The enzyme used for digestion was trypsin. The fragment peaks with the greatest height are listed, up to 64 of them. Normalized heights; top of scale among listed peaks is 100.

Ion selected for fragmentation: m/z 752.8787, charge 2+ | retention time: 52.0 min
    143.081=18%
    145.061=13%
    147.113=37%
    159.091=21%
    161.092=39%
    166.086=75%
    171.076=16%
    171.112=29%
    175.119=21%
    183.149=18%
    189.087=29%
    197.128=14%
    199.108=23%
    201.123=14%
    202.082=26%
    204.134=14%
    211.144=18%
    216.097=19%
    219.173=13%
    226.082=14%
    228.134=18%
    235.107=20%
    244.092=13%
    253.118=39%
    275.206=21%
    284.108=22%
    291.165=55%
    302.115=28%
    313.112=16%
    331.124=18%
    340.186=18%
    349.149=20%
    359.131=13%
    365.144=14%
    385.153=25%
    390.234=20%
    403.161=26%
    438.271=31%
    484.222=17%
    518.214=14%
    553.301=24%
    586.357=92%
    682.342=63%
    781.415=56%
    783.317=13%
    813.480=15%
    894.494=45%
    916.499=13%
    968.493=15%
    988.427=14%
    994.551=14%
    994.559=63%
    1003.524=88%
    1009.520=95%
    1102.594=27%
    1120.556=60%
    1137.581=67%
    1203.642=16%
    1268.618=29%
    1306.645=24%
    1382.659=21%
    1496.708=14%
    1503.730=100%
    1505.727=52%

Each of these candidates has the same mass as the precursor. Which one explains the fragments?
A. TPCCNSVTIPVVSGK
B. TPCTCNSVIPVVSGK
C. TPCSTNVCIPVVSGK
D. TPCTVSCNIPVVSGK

Option: D; peptide: TPCTVSCNIPVVSGK. b and y ions with a match: 9 for A, 11 for B, 9 for C and 14 for D.

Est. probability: 0.99
Peak labels:
586.357,y6+
1003.524,y10+
291.165,y3+
147.113,y1+
171.112,a2+
302.115,b3+
1102.594,y11+
403.161,b4+
385.153,b4-H2O+
1306.645,y13+
199.108,b2+
284.108,b3-H2O+
390.234,y4+
484.222,b5-H2O+
1203.642,y12+
813.480,y8+
204.134,y2+
916.499,y9+